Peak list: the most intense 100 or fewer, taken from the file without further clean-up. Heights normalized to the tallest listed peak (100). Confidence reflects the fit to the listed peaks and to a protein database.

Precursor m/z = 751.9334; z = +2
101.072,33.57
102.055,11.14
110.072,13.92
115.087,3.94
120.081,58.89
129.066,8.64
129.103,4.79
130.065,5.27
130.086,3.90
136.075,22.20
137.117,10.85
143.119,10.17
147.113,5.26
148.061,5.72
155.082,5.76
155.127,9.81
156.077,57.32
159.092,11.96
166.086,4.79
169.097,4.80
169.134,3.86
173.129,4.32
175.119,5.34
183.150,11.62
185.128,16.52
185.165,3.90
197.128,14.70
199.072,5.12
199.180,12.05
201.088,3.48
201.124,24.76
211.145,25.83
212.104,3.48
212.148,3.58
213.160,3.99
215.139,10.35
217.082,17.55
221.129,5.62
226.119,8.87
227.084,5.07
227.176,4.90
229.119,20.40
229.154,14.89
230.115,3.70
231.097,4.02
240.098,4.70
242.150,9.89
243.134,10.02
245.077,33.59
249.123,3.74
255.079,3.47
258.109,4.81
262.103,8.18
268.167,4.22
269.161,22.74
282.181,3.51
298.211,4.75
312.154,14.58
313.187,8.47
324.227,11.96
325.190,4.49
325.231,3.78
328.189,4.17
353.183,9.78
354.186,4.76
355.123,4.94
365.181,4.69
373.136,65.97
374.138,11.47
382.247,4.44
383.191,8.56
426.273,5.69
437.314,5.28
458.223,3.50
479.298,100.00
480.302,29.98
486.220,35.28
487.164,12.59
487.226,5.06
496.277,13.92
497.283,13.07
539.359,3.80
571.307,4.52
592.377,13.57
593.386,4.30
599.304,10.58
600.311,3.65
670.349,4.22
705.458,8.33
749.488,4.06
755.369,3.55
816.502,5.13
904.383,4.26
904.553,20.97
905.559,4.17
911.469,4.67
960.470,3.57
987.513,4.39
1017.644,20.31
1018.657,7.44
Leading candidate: DEQILAQLLPLLH
Confidence: 99%
Theoretical neutral mass: 1501.8504 Da
Precursor mass error: +1.2 ppm
Matched intensity: 50%
Bonds covered: 11 of 12
Measured neutral mass: 1501.852 Da
Order taken from the database: D1-E2
Annotation: 156.08 = y1 +H, 269.16 = y2 +L, 382.25 = y3 +L, 479.30 = y4 +P, 592.38 = y5 +L, 705.46 = y6 +L, 904.55 = y8 +AQ, 1017.64 = y9 +L, 245.08 = b2 +DE, 373.14 = b3 +Q, 486.22 = b4 +I, 599.30 = b5 +L, 670.35 = b6 +A, 816.50 = y7-NH3, 355.12 = b3-H2O, 217.08 = a2, 458.22 = a4, 571.31 = a5, 298.21 = ILA internal, 313.19 = LAQ internal, 324.23 = LLP internal, 426.27 = QILA internal, 437.31 = LLPL internal, 101.07 = immonium Q, 102.06 = immonium E, 110.07 = immonium H, 325.23 = LLP internal iso1, 374.14 = b3 iso1, 480.30 = y4 iso1, 487.23 = b4 iso1, 600.31 = b5 iso1, 905.56 = y8 iso1

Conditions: Species sampled: Homo sapiens. Sample conditions: material: formalin-fixed paraffin-embedded tumor tissue; clinical group: diffuse large B-cell lymphoma; mixed: patient tumor and super-SILAC cell line standard; extract: tryptic peptides, strong anion exchange fractionation. Ion dissociation was performed by HCD.